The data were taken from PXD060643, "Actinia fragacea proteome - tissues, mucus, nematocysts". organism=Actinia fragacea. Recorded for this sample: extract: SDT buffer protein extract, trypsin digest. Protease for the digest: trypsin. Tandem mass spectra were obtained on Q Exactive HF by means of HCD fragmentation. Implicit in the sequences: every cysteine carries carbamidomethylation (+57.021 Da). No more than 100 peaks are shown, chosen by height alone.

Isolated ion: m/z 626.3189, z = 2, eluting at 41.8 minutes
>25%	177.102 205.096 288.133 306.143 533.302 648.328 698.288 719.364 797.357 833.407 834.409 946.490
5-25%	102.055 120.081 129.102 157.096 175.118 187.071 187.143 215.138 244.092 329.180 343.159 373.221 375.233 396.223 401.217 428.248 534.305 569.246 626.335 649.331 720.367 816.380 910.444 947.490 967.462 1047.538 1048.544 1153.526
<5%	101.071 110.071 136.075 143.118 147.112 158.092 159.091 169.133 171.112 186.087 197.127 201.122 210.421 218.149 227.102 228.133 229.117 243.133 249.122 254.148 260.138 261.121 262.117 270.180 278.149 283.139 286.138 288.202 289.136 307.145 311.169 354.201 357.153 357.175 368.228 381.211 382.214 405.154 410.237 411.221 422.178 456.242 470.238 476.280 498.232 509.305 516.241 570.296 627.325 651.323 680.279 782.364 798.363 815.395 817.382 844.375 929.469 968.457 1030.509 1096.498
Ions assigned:
| m/z | ion |
|---|---|
| 833.407 | y8 |
| 533.302 | y5 |
| 719.364 | y7 |
| 648.328 | y6 |
| 306.143 | b3 |
| 177.102 | a2 |
| 946.490 | y9 |
| 205.096 | b2 |
| 288.133 | b3-H2O |
| 834.409 | y8 13C |
| 187.143 | internal-TL-CO |
| 120.081 | F immonium |
| 1047.538 | y10 |
| 175.118 | y1 |
| 329.180 | internal-TLN |
| 816.380 | y8-NH3 |
| 215.138 | internal-TL |
| 720.367 | y7 13C |
| 244.092 | internal-ADG |
| 947.490 | y9 13C |
| 534.305 | y5 13C |
| 187.071 | internal-AD |
| 649.331 | y6 13C |
| 375.233 | y3 |
| 401.217 | b4-H2O |
| 1048.544 | y10 13C |
| 228.133 | internal-LN |
| 311.169 | internal-TLN-H2O |
| 929.469 | y9-NH3 |
| 197.127 | internal-TL-H2O |
| 307.145 | b3 13C |
| 186.087 | internal-NA |
| 201.122 | internal-SL |
| 516.241 | b5-NH3 |
| 1030.509 | y10-NH3 |
| 289.136 | b3-H2O 13C |
| 815.395 | y8-H2O |
| 817.382 | y8-NH3 13C |
| 288.202 | y2 |
| 158.092 | y1-NH3 |
| 278.149 | a3 |
| 476.280 | y4 |
| 249.122 | internal-FT |
Sequences that fit:
1) GFTLNADGTSLR (very strong)
Molecular formula: C53H86N16O19
Calculated mass: 1250.6255 Da
Mass error: -1.8 ppm
Share of listed intensity explained: 65%
Backbone bonds with an ion: 10 of 11
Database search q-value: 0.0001
From protein: Fascin (LOC116297236, A0A6P8I187)
Location: 25-36
Termini: one end was not made by the enzyme
Order not shown by the fragments: G1-F2